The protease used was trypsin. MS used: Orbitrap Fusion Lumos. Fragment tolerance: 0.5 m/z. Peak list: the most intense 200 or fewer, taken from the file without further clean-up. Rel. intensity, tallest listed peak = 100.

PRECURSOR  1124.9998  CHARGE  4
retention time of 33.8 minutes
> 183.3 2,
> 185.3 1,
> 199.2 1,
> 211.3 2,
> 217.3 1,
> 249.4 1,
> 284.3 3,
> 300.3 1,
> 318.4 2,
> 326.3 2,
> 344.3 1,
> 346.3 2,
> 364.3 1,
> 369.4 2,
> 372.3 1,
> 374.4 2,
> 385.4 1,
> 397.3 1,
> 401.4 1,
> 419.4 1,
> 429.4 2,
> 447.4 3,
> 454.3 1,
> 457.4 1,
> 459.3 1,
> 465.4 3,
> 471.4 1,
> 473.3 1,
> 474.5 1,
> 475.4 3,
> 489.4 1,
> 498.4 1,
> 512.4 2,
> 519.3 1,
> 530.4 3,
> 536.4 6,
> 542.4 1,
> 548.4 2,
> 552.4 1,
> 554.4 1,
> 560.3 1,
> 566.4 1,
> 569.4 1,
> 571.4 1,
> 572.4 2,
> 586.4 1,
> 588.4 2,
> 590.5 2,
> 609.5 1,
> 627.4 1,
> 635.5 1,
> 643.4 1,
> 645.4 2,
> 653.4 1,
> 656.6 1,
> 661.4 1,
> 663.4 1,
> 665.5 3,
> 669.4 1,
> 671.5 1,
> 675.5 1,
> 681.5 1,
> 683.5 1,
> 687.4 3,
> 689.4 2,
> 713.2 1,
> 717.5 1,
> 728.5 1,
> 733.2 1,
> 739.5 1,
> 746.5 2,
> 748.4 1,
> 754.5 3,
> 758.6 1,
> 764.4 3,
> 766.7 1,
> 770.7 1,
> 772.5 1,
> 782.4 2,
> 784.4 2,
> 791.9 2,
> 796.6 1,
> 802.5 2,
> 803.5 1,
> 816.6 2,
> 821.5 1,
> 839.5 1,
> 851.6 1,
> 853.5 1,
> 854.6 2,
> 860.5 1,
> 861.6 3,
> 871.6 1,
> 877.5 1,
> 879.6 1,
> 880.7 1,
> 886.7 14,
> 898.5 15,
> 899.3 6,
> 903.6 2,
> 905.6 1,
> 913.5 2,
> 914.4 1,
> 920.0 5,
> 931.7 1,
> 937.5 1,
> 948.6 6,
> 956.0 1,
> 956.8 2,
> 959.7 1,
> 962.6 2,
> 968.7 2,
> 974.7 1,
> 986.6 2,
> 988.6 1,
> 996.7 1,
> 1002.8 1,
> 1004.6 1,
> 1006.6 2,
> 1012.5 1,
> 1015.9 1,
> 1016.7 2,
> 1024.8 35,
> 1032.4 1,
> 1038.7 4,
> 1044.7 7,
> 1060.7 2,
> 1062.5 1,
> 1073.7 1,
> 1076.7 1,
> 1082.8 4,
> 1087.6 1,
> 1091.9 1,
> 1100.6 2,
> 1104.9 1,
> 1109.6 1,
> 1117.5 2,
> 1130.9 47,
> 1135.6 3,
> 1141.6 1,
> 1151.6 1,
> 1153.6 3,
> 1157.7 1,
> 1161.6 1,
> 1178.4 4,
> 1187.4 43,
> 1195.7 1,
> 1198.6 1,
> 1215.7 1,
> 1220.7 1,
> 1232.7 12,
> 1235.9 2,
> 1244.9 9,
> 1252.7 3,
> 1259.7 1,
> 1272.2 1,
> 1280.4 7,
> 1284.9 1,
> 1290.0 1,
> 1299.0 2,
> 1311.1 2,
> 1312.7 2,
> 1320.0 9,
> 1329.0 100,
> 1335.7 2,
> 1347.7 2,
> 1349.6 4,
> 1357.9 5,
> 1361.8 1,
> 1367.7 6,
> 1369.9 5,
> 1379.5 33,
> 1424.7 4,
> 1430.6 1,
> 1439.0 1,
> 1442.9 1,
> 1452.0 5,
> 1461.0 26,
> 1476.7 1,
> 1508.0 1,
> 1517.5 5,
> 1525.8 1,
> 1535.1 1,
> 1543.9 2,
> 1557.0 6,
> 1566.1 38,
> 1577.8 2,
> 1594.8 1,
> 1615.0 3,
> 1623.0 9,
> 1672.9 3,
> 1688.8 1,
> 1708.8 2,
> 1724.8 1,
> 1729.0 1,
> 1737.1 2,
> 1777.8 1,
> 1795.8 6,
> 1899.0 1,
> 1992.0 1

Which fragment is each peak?
  346.3 b3-H2O
  447.4 b4-H2O
  465.4 b4
  536.4 y4
  548.4 b5-H2O
  665.5 y5
  754.5 a7
  764.4 b7-H2O
  898.5 y15++
  948.6 y8
  1024.8 y17++
  1044.7 y9-H2O
  1130.9 y19++
  1135.6 b11-H2O
  1153.6 b11
  1187.4 y20++
  1232.7 y11
  1244.9 y21++
  1252.7 b12
  1280.4 y22++
  1320.0 y23-H2O++
  1329.0 y23++
  1347.7 y12
  1349.6 b13-H2O
  1367.7 b13
  1379.5 y24++
  1452.0 y25-H2O++
  1461.0 y25++
  1517.5 y26++
  1566.1 y27++
  1577.8 b15
  1623.0 y28++
  1672.9 y29++
  1795.8 y15

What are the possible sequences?
1. ESFTTDTGGQEVDPLYTPADIPDHDYREDLGNPGEEPYTR, probability 99%